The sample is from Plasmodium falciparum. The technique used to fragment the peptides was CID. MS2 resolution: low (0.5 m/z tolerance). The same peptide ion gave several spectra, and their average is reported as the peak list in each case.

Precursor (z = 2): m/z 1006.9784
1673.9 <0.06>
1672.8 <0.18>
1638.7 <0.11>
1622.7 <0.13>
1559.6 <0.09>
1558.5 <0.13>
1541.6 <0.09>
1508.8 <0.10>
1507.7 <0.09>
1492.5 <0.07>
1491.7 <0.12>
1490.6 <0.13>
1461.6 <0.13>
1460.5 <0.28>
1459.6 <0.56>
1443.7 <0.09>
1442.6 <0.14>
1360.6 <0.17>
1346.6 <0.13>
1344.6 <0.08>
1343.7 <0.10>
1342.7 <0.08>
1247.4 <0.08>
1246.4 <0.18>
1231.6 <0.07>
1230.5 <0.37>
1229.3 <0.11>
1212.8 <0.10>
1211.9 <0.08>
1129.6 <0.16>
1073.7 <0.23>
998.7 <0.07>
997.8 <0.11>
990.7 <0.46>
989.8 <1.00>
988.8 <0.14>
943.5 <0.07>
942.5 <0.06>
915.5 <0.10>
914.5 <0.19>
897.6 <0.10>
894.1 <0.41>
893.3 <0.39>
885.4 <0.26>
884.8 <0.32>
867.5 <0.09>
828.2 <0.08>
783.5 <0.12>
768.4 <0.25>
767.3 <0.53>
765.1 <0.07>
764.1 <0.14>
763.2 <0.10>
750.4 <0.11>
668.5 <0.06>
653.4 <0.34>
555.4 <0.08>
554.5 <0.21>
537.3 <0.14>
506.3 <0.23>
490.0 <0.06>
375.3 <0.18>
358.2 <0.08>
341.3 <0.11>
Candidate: NILNVNDTNTFNFMNNK (99%)
Modifications: none; Molecular formula: C86H133N25O29S; Theoretical neutral mass: 2011.9422 Da; Backbone bonds with an ion: 12 of 16
What each peak is:
375.3,y(3)
506.3,y(4)
653.4,y(5)
767.3,y(6)
914.5,y(7)
1129.6,y(9)
1230.5,y(10)
1459.6,y(12)
1558.5,y(13)
1672.8,y(14)
893.3,y(15)²⁺
341.3,b(3)
554.5,b(5)
668.5,b(6)
783.5,b(7)
1360.6,b(12)
1507.7,b(13)
1638.7,b(14)
358.2,y(3)-NH3
750.4,y(6)-NH3
1442.6,y(12)-NH3
1541.6,y(13)-NH3
537.3,b(5)-NH3
867.5,b(8)-NH3
1342.7,b(12)-H2O
1343.7,b(12)-NH3
1490.6,b(13)-NH3
884.8,b(8) or y(15)-H2O²⁺
555.4,b(5) 13C
768.4,y(6) 13C
915.5,y(7) 13C
1231.6,y(10) 13C
1344.6,b(12)-NH3 13C
1443.7,y(12)-NH3 13C
1460.5,y(12) 13C
1491.7,b(13)-NH3 13C
1508.8,b(13) 13C
1559.6,y(13) 13C
1673.9,y(14) 13C